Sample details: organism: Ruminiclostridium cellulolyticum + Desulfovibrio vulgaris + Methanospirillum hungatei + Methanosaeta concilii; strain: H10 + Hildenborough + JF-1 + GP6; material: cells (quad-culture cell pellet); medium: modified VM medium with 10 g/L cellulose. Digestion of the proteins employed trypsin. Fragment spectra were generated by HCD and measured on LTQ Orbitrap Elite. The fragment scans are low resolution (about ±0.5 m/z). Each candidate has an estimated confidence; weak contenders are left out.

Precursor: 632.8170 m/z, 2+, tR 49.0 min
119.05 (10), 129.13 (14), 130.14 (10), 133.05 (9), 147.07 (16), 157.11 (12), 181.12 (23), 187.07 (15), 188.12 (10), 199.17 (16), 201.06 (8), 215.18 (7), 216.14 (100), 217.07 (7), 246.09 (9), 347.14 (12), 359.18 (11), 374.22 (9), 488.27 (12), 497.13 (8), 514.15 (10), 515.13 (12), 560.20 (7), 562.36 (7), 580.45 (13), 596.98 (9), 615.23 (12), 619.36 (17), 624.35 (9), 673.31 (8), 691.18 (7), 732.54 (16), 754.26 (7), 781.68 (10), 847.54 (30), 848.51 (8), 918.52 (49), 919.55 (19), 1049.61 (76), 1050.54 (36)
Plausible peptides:
1) SQMADIMELVK | 99%
PTMs: none; Elemental formula: C53H93N13O18S2; Precursor error: -0.7 ppm; Share of listed intensity explained: 68%; Bond coverage: 9 of 10; From protein: ABC transporter related (Ccel_0295, B8I5A2)
Fragment assignments:
147.07,y1
246.09,y2
359.18,y3
488.27,y4
619.36,y5
732.54,y6
847.54,y7
918.52,y8
1049.61,y9
216.14,b2
347.14,b3
129.13,y1-H2O
580.45,y10-H2O^2+
199.17,b2-NH3
515.13,b5-H2O
848.51,y7 M+1
919.55,y8 M+1
1050.54,y9 M+1